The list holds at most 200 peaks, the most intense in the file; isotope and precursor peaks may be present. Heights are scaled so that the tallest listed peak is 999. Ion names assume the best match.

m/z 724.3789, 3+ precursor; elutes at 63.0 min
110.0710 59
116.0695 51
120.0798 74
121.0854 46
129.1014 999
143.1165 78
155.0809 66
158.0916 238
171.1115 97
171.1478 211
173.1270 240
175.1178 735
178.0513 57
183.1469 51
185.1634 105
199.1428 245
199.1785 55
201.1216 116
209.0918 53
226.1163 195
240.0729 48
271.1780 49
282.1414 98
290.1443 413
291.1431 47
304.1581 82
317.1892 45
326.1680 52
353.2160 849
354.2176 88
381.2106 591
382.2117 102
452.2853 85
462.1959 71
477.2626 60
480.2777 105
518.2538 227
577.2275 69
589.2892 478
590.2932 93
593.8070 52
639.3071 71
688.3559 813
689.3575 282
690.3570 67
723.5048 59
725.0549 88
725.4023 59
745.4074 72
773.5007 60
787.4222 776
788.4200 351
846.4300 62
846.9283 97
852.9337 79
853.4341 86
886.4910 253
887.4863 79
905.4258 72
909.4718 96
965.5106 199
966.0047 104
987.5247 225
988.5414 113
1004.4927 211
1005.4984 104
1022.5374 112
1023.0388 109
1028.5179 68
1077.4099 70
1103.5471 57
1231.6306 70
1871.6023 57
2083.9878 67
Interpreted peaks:
353.22 → a4
688.36 → y6
787.42 → y7
175.12 → y1
381.21 → b4
589.29 → y5
290.14 → y2
788.42 → y7 iso1
689.36 → y6 iso1
886.49 → y8
199.14 → int(VV)
173.13 → int(TV-CO)
158.09 → y1-NH3
518.25 → y4
171.15 → int(VV-CO)
201.12 → int(TV)
480.28 → b5
382.21 → b4 iso1
282.14 → b3
171.11 → int(GL)
846.93 → y15++ iso1
590.29 → y5 iso1
354.22 → a4 iso1
452.29 → a5
887.49 → y8 iso1
143.12 → int(GL-CO)
745.41 → y13++
462.20 → int(SDKM)
690.36 → y6 iso2
846.43 → y15++
First choice: (pyro)-QGLVVSDKMDKTVVVAVEDR
Probability: 99%
Precursor mass error: -7.1 ppm
Intensity explained: 64%
Bond coverage: 11 of 19
Source protein: Small ribosomal subunit protein uS17 (rpsQ, Q9L0D1)
Protein positions: 21-40
Organism: Streptomyces coelicolor
Observed mass: 2170.115 Da

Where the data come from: Taxon: Streptomyces coelicolor A3(2). Sample details: strain: A3(2); material: 70S ribosome fraction; genotype: wild type; treatment: untreated. The digest was prepared with trypsin. Recorded with HCD fragmentation (instrument: Q Exactive).